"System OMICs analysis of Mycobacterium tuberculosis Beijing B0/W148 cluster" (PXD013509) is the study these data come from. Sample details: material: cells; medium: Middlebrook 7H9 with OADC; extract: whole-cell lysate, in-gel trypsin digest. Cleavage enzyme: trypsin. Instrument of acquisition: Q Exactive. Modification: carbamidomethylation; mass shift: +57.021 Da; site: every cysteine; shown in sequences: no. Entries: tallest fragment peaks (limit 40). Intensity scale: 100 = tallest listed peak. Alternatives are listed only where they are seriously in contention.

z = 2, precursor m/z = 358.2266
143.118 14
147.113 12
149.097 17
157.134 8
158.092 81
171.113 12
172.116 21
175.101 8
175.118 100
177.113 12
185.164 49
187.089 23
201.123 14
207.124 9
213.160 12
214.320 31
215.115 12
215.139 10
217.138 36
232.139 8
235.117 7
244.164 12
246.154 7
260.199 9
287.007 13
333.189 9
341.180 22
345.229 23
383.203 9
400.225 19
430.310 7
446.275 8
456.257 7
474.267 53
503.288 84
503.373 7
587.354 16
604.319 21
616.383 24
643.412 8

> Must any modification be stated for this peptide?
No modifications to list.

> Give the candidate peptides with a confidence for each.
- VLGLSAR 99%

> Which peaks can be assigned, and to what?
ion	m/z
int. LG-CO	143.118
y1-NH3	158.092
int. LG	171.113
y1	175.118
a2	185.164
int. LS	201.123
b2	213.160
y2	246.154
y3	333.189
y4	446.275
y5	503.288
y6	616.383

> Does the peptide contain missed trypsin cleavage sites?
It has none.